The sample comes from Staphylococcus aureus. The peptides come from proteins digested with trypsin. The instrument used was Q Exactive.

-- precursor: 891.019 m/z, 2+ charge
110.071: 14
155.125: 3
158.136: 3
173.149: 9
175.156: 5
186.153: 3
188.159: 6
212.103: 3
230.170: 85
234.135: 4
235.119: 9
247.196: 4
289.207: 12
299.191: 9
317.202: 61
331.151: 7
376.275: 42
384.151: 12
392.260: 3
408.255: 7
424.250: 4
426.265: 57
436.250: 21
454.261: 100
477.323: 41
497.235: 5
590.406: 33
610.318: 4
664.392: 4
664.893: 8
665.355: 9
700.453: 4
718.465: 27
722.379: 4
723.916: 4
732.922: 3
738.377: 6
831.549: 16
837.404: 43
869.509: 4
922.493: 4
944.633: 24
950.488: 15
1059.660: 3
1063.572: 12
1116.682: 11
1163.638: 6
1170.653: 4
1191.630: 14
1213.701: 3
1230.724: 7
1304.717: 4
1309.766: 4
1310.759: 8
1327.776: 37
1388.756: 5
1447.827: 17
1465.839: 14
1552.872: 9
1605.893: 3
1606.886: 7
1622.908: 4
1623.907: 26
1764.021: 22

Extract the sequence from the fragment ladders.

The precursor ion at m/z 891.019 carries charge 2+, so its neutral mass is 1780.023 Da.

We read the y series from the C-terminus, starting from water plus a proton (19.018):
y1 376.275: +357.257 = K(+229.16)
y2 477.323: +101.048 = T
y3 590.406: +113.083 = L/I
y4 718.465: +128.059 = Q
y5 831.549: +113.084 = L/I
y6 944.633: +113.084 = L/I
y7 1059.660: +115.027 = D
y8 1116.682: +57.022 = G
y9 1230.724: +114.042 = N
y10 1327.776: +97.052 = P
Intact peptide (MH+) less the final y ion: 453.25 = perhaps H + S, after taking off the terminal +229.16 (order unknown)

Stepping through the b ions from the N-terminus, beginning from a proton (1.007):
b1 317.202: +316.195 = S with the terminal +229.16
b2 454.261: +137.059 = H
b4 665.355: +211.094 = perhaps N + P (order unknown)
b5 722.379: +57.024 = G
b6 837.404: +115.025 = D
b7 950.488: +113.084 = L/I
b8 1063.572: +113.084 = L/I
b9 1191.630: +128.058 = Q
b10 1304.717: +113.087 = L/I
Subtracting water and the last b ion from MH+: 458.30 = perhaps K(+229.16) + T (order unknown)

The matching peptide is [TMT6plex]-SHPNGDLLQLTK[TMT6plex]; 1780.025 Da is its calculated mass. The masses do not tell L from I, so that choice is not read from the ladders.

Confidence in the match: 99%
Interpreted peaks:
- 376.275: y1
- 477.323: y2
- 590.406: y3
- 718.465: y4
- 831.549: y5
- 944.633: y6
- 1059.660: y7
- 1116.682: y8
- 1230.724: y9
- 1327.776: y10
- 664.392: y10 2+
- 732.922: y11 2+
- 317.202: b1
- 454.261: b2
- 665.355: b4
- 722.379: b5
- 837.404: b6
- 950.488: b7
- 1063.572: b8
- 1191.630: b9
- 1304.717: b10
- 700.453: y4-H2O
- 1213.701: y9-NH3
- 1309.766: y10-H2O
- 1310.759: y10-NH3
- 723.916: y11-H2O 2+
- 436.250: b2-H2O
- 289.207: a1
- 426.265: a2
- 922.493: a7
- 1163.638: a9
- 212.103: int. PN
- 235.119: int. HP
- 384.151: int. PNGD
- 497.235: int. PNGDL
- 610.318: int. PNGDLL
- 110.071: immonium H
- 230.170: intact tag